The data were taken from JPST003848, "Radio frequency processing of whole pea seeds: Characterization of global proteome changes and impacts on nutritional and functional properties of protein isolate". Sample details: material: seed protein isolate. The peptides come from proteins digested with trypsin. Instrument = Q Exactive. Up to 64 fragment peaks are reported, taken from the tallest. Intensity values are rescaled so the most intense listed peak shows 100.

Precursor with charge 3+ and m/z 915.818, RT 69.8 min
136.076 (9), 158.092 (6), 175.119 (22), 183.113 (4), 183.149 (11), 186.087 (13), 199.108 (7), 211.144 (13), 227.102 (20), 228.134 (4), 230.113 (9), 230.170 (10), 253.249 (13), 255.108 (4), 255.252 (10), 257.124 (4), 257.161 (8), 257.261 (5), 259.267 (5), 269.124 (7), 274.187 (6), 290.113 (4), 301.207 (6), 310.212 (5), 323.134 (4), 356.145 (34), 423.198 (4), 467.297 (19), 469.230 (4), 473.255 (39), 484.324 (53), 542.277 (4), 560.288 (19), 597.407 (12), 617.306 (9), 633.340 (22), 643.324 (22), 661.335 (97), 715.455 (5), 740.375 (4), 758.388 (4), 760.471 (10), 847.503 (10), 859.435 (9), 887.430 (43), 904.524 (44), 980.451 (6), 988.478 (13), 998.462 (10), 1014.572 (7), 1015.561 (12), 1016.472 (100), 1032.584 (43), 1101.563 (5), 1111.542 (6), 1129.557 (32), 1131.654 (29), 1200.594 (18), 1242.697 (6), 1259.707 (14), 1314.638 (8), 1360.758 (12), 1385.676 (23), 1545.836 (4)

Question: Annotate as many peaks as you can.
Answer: b8 at 1016.472 | b5 at 661.335 | y4 at 484.324 | y8 at 904.524 | b7 at 887.430 | y9 at 1032.584 | b3 at 473.255 | internal PEE at 356.145 | b9 at 1129.557 | y10 at 1131.654 | b12 at 1385.676 | y1 at 175.119 | b5-H2O at 643.324 | a5 at 633.340 | internal PE at 227.102 | b4 at 560.288 | y4-NH3 at 467.297 | b10 at 1200.594 | y11 at 1259.707 | internal LP at 211.144 | a8 at 988.478 | internal AN at 186.087 | y12 at 1360.758 | y9-NH3 at 1015.561 | y5 at 597.407 | internal LP-CO at 183.149 | b8-H2O at 998.462 | y7 at 847.503 | y6 at 760.471 | intact tag at 230.170 | internal TQ at 230.113 | a7 at 859.435 | imm. Y at 136.076 | y2-NH3 at 257.161 | b11 at 1314.638 | y9-H2O at 1014.572 | internal TP at 199.108 | y1-NH3 at 158.092 | b9-H2O at 1111.542 | b1 at 301.207 | y2 at 274.187 | internal PIV at 310.212 | a9 at 1101.563 | internal QV at 228.134 | b4-H2O at 542.277 | b6-H2O at 740.375 | internal PEEL at 469.230 | b6 at 758.388 | y14 at 1545.836 | internal ANA at 257.124

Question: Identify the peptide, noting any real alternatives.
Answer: (+229.16)-AGDSTPEELANATQVQGSYLPIVR
Chance of being right: 99%

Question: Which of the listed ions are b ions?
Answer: b1, b3, b4, b5, b6, b7, b8, b9, b10, b11 and b12.

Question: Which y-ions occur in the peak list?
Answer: y1, y2, y4, y5, y6, y7, y8, y9, y10, y11, y12 and y14.